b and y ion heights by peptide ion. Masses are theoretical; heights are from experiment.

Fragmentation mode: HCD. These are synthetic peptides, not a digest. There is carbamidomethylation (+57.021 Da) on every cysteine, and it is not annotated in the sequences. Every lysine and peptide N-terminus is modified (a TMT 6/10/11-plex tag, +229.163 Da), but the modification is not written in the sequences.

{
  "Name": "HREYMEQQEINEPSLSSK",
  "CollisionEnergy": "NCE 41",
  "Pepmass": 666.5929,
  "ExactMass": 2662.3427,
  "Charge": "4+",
  "peaks": [[326.690,2,"b3^2"],[367.229,1,"b1"],[376.276,20,"y1"],[408.222,2,"b4^2"],[424.258,3,"y6^2"],[463.308,36,"y2"],[473.742,5,"b5^2"],[523.330,2,"b2"],[538.263,22,"b6^2"],[550.340,83,"y3"],[602.293,30,"b7^2"],[663.424,18,"y4"],[666.322,56,"b8^2"],[730.843,100,"b9^2"],[750.456,25,"y5"],[787.385,15,"b10^2"],[815.436,2,"b4"],[844.407,29,"b11^2"],[847.509,21,"y6"],[908.928,8,"b12^2"],[946.477,3,"b5"],[1075.519,10,"b6"],[1203.578,10,"b7"],[1331.636,2,"b8"],[1460.679,7,"b9"]]
}

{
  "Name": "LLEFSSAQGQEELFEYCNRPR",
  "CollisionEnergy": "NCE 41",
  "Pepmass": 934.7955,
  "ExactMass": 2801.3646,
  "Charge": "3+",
  "peaks": [[175.119,27,"y1"],[214.640,1,"y3^2"],[271.662,2,"y4^2"],[272.172,48,"y2"],[343.254,69,"b1"],[351.677,2,"y5^2"],[428.273,5,"y3"],[433.208,14,"y6^2"],[456.338,44,"b2"],[497.730,2,"y7^2"],[542.316,5,"y4"],[571.264,5,"y8^2"],[585.381,100,"b3"],[627.806,8,"y9^2"],[692.327,7,"y10^2"],[702.346,5,"y5"],[732.449,44,"b4"],[756.849,1,"y11^2"],[819.481,38,"b5"],[820.878,1,"y12^2"],[849.389,14,"y13^2"],[865.410,8,"y6"],[906.513,38,"b6"],[913.418,1,"y14^2"],[948.937,2,"y15^2"],[977.551,16,"b7"],[992.453,1,"y16^2"],[1035.969,3,"y17^2"],[1105.609,13,"b8"],[1109.503,5,"y18^2"],[1141.521,4,"y8"],[1162.631,7,"b9"],[1174.024,2,"y19^2"],[1230.566,3,"y20^2"],[1254.605,3,"y9"],[1290.689,2,"b10"],[1314.634,2,"b20^2"],[1383.647,2,"y10"],[1419.732,2,"b11"],[1697.770,1,"y13"]]
}

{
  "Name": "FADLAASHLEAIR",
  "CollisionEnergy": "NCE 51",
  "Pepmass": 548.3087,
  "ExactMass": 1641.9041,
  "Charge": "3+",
  "peaks": [[175.119,27,"y1"],[288.203,3,"y2"],[359.240,12,"y3"],[369.716,1,"y6^2"],[377.239,17,"b1"],[448.276,14,"b2"],[488.283,11,"y4"],[563.303,100,"b3"],[601.367,13,"y5"],[676.387,21,"b4"],[738.426,2,"y6"],[747.424,12,"b5"],[818.461,3,"b6"],[825.458,1,"y7"],[905.493,1,"b7"]]
}